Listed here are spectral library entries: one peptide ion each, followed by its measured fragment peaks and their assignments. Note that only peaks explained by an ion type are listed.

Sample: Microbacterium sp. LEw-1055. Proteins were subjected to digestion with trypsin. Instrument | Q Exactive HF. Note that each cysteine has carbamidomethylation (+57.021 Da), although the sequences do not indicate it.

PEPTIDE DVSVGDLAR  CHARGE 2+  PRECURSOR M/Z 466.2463
72.08	92	immonium V
86.10	100	immonium L/I
157.13	63	int(LA-CO)
158.09	10	y1-NH3
175.12	22	y1
185.13	38	int(LA)
187.11	95	a2
215.10	20	b2
359.24	11	y3
531.29	11	y5
717.39	11	y7
Est. probability: 98%